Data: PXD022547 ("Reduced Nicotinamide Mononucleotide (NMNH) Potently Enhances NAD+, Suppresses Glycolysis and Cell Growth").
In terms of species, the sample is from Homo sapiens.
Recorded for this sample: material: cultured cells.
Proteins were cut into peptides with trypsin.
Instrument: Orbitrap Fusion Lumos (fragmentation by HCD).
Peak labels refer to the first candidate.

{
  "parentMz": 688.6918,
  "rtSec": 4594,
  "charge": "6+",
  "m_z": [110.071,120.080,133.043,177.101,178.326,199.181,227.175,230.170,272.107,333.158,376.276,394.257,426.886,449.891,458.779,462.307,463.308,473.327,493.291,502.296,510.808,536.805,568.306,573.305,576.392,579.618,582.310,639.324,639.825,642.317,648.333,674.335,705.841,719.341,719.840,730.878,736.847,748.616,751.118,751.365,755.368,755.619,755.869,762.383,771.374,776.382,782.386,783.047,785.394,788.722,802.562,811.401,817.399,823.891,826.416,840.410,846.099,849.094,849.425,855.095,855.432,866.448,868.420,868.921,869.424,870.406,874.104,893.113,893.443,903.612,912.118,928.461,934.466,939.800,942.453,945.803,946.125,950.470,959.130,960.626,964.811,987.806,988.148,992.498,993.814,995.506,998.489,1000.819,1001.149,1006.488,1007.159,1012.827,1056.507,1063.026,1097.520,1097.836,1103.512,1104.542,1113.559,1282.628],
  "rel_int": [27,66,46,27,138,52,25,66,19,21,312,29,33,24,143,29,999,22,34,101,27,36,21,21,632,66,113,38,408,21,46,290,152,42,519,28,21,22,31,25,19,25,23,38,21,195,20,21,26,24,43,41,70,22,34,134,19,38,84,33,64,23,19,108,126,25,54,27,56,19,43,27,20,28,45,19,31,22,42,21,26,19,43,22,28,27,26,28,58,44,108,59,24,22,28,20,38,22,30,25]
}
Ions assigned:
- y1, 376.276
- y2, 463.308
- y3, 576.392
- y5, 802.562
- y6, 903.612
- y7, 960.626
- b3²⁺, 394.257
- b4²⁺, 458.779
- b5²⁺, 502.296
- b6²⁺, 582.310
- b7²⁺, 639.825
- b8²⁺, 719.840
- b9²⁺, 776.382
- b10²⁺, 840.410
- b11²⁺, 868.921
- b12²⁺, 942.453
- b13²⁺, 1006.488
- b14²⁺, 1063.026
- b15²⁺, 1113.559
- b17³⁺, 817.399
- b18³⁺, 855.095
- b19³⁺, 874.104
- b20³⁺, 893.113
- b21³⁺, 912.118
- b22³⁺, 945.803
- b23³⁺, 964.811
- b24³⁺, 993.814
- b25³⁺, 1012.827
- b26³⁺, 1056.507
- b5-H2O²⁺, 493.291
- b6-H2O²⁺, 573.305
- b15-H2O²⁺, 1104.542
- internal-LL-CO, 199.181
- internal-LL, 227.175
- internal-QGF, 333.158
- immonium H, 110.071
- immonium F, 120.080
- immonium C(cam), 133.043
- cleaved tag, 230.170
- b18³⁺ isotope, 855.432
- b11²⁺ isotope, 869.424
- b20³⁺ isotope, 893.443
Sequence: (tmt)-K(tmt)EAESC(cam)DC(cam)LQGFQLTHSLGGGTGSGMGTLLISK(tmt) (confidence 75%) or (tmt)-K(tmt)EAESC(cam)DC(cam)LQGFQLTHSLGGGTGSGMGTLLLSK(tmt) (confidence 20%)
The I/L forms fit the peaks equally well.
Neutral mass: 4126.107 Da